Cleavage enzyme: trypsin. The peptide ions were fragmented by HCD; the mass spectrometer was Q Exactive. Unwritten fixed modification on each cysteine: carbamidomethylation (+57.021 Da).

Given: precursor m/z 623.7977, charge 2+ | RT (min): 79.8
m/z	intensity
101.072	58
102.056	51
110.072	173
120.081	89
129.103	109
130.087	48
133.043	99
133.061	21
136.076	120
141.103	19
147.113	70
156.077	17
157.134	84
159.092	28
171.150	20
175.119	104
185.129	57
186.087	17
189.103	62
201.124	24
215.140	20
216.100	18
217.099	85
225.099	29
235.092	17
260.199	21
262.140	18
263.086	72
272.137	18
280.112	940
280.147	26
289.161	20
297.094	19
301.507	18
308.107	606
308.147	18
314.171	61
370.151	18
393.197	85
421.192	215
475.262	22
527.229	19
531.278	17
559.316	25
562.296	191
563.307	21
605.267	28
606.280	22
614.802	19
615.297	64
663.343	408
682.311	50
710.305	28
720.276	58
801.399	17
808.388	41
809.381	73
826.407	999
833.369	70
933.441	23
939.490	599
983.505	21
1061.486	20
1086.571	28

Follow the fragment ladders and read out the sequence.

The precursor's neutral mass is 1245.581 Da, given m/z 623.7977 and charge 2+.

The y-ion series, read from the C-terminus, with a start of 19.018 (water plus a proton):
y1 175.119: +156.101 = R
y2 289.161: +114.042 = N
y4 475.262: +186.101 = perhaps S + V (order unknown)
y5 562.296: +87.034 = S
y6 663.343: +101.047 = T
y7 826.407: +163.064 = Y
y8 939.490: +113.083 = L/I
The gap from the last y ion to the whole peptide (MH+) is 307.10, which corresponds to perhaps C(+57.02) + F (order unknown)

The b series is read from the N-terminus and starts from a proton (1.007):
b2 308.107: +307.100 = perhaps C(+57.02) + F (order unknown)
b3 421.192: +113.085 = L/I

These singly charged ions give only part of the sequence: [gap 307.100]LYTS[gap 186.101]NR. Any L could be I.

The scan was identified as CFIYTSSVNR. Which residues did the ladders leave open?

C(+57.02)F accounts for the 307.100 gap (calc. 307.099).
SV accounts for the 186.101 gap (calc. 186.100).
Its calculated mass is 1245.581 Da, and the precursor gives 1245.581.

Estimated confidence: confident, 99%
Interpreted peaks: 175.119 = y1, 289.161 = y2, 475.262 = y4, 562.296 = y5, 663.343 = y6, 826.407 = y7, 939.490 = y8, 308.107 = b2, 421.192 = b3, 272.137 = y2-NH3, 809.381 = y7-NH3, 133.043 = a1, 280.112 = a2, 393.197 = a3, 120.081 = F immonium, 136.076 = Y immonium